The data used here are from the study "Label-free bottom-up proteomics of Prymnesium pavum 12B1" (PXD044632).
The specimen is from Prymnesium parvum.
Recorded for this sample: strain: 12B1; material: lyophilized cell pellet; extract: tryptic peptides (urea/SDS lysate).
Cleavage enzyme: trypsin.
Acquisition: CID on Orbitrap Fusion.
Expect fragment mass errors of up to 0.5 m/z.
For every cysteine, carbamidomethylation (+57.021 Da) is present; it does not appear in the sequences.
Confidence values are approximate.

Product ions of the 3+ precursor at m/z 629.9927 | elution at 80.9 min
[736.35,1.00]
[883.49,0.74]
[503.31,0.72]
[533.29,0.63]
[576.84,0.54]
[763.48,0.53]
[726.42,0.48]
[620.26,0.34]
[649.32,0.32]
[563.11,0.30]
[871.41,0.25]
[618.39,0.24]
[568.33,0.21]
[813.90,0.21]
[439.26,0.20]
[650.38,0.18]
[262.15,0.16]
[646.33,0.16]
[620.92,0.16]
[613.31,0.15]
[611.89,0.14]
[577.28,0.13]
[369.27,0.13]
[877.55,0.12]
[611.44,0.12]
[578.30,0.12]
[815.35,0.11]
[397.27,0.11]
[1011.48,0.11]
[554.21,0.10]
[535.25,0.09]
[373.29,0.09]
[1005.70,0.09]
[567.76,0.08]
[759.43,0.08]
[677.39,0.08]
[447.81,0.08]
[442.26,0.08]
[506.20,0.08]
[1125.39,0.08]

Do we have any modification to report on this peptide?
No modifications to list.

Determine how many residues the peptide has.
It contains 16 residues.

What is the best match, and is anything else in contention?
{"LRVPPSINQFSNCLDK": 0.99}

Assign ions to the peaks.
262.15,y2 +DK
535.25,y4 +CL
649.32,y5 +N
736.35,y6 +S
883.49,y7 +F
442.26,y7++
1011.48,y8 +Q
506.20,y8++
1125.39,y9 +N
563.11,y9++
369.27,b3 +LRV
763.48,b7
877.55,b8 +N
439.26,b8++
1005.70,b9 +Q
503.31,b9++
576.84,b10++ +F
677.39,b12++ +SN
813.90,b14++ +CL
871.41,b15++ +D
554.21,y9-H2O++
567.76,b10-H2O++
620.26,b11++ or y10++

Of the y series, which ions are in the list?
y2, y4, y5, y6, y7, y8 and y9.